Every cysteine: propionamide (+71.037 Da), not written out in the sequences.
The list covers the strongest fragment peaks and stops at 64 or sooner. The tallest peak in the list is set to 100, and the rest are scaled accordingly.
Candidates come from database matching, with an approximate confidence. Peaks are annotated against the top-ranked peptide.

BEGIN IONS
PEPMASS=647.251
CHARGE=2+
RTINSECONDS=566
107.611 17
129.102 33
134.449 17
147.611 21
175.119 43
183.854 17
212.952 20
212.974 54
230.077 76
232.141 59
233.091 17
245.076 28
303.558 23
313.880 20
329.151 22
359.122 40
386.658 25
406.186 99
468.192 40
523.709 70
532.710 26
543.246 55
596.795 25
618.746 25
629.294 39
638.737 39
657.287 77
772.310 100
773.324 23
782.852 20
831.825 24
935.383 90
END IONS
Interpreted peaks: 175.119 is y1, 232.141 is y2, 406.186 is y3, 543.246 is y4, 657.287 is y5, 329.151 is y5²⁺, 772.310 is y6, 386.658 is y6²⁺, 935.383 is y7, 468.192 is y7²⁺, 532.710 is y8²⁺, 618.746 is y10²⁺, 230.077 is b3, 359.122 is b4, 523.709 is y8-H2O²⁺, 638.737 is precursor-NH3²⁺, 245.076 is int. DE
Rank 1: GGDEYDNHCGR
Match probability: 0.99
Next best: nothing close
PTMs: only the fixed ones
Matched intensity: 71%
Protein match: Cation-dependent mannose-6-phosphate receptor (M6PR, P11456)
Protein's organism: Bos taurus
Residues the ladder does not order: G2-D3

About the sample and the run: Derived from Bos taurus. The study asks why Holstein dairy cows with high milk urea concentrations have lower renal clearance of urea, uric acid and creatinine. It compares renal clearance and the kidney cortex and medulla proteome of 9 high-milk-urea cows with 9 low-milk-urea cows kept on the same diet. Sample conditions: strain: German Holstein; material: kidney cortex and medulla; medium: total mixed ration, 15% crude protein. The proteins underwent trypsin digestion. MS instrument: Q Exactive HF.